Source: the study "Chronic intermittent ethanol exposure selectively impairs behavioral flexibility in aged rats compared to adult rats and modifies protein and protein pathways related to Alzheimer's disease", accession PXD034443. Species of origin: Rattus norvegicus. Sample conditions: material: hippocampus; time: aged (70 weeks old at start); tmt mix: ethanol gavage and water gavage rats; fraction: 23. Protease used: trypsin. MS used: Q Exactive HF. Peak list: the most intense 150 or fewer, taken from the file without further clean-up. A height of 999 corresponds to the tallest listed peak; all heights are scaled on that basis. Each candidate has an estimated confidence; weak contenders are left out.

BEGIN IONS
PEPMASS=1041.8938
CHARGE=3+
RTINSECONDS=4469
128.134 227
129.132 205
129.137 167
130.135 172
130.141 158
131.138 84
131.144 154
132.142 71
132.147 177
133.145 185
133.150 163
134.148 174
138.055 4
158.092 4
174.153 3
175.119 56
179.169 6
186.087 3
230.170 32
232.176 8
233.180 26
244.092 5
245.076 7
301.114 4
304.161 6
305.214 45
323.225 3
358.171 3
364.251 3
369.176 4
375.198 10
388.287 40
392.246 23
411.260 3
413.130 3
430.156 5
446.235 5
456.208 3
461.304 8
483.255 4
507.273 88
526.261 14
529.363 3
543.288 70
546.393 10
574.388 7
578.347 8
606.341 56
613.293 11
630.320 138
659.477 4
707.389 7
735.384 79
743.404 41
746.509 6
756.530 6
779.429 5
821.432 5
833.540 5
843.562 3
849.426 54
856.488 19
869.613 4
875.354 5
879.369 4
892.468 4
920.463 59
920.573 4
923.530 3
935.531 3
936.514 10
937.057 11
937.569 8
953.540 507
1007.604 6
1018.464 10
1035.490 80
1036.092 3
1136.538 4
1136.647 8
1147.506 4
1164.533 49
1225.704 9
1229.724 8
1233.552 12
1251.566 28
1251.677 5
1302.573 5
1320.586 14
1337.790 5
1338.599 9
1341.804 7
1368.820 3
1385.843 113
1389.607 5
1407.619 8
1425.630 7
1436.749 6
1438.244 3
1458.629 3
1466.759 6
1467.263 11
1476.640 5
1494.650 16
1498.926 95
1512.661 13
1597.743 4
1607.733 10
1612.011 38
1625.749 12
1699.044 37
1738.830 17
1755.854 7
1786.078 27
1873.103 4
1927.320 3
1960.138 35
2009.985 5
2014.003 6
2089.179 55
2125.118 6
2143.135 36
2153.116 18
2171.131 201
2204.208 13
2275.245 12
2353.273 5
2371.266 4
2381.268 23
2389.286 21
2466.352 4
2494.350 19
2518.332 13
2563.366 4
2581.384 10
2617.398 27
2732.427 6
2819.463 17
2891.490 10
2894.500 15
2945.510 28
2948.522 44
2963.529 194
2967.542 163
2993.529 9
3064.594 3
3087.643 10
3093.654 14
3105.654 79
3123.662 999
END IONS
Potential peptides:
* [TMTpro]-SDVENADESSSSILK[TMTpro]PLISPAAER (near certain)
Chemical formula: C121[13C]14H225N31[15N]4O48; Monoisotopic mass: 3122.6592 Da; Explained intensity: 86%; Bonds covered: 23 of 23; From protein: Electrogenic sodium bicarbonate cotransporter 1 (Slc4a4, Q9JI66); Residues: 68-91; Species: Rattus norvegicus; Precursor neutral mass: 3122.660 Da; Order not shown by the fragments: none
Assignments: 3123.662 (prec); 953.540 (y9); 128.134 (tag reporter); 129.132 (tag reporter); 2171.131 (b15); 133.145 (tag reporter); 132.147 (tag reporter); 134.148 (tag reporter); 130.135 (tag reporter); 129.137 (tag reporter); 133.150 (tag reporter); 130.141 (tag reporter); 131.144 (tag reporter); 630.320 (y6); 1385.843 (y10); 1498.926 (y11); 507.273 (b2); 131.138 (tag reporter); 1035.490 (b7); 735.384 (b4); 132.142 (tag reporter); 543.288 (y5); 920.463 (b6); 175.119 (y1); 606.341 (b3); 2089.179 (y17); 849.426 (b5); 1164.533 (b8); 305.214 (cleaved tag); 743.404 (y7); 1612.011 (y12); 1699.044 (y13); 2143.135 (a15); 1960.138 (y16); 1251.566 (b9); 2617.398 (y22); 1786.078 (y14); 392.246 (b1); 2381.268 (b17); 2389.286 (y20); 2494.350 (b18); 856.488 (y8); 2153.116 (b15-H2O); 1738.830 (b14); 1494.650 (b12-H2O); 526.261 (y5-NH3); 1320.586 (b10-H2O); 2518.332 (y21); 1512.661 (b12); 2204.208 (y18); 2275.245 (y19); 1233.552 (b9-H2O); 1625.749 (b13); 937.057 (y15++); 1467.263 (b23-NH3++ M+1); 613.293 (y6-NH3); 2581.384 (b19); 936.514 (y9-NH3); 546.393 (int(LK[TMTpro])); 375.198 (y3); 1607.733 (b13-H2O); 1018.464 (b7-NH3); 1338.599 (b10); 1407.619 (b11-H2O); 578.347 (a3); 1425.630 (b11); 707.389 (a4); 245.076 (int(DE)); 304.161 (y2); 756.530 (int(ILK[TMTpro]P)); 2732.427 (y23); 1466.759 (b23-NH3++); 746.509 (int(SILK[TMTpro])); 2353.273 (a17); 430.156 (int(ENAD)); 446.235 (y4); 821.432 (a5); 244.092 (int(EN)); 659.477 (int(ILK[TMTpro])); 2563.366 (b19-H2O); 2466.352 (a18); 1147.506 (b8-NH3); 369.176 (int(PAAE)); 1873.103 (y15); 301.114 (int(NAD)); 892.468 (a6); 158.092 (y1-NH3); 1136.538 (a8); 2371.266 (y20-H2O); 1597.743 (a13); 1368.820 (y10-NH3); 358.171 (y3-NH3); 364.251 (a1); 935.531 (y9-H2O); 411.260 (int(PLIS)); 1036.092 (y17-H2O++); 186.087 (int(NA))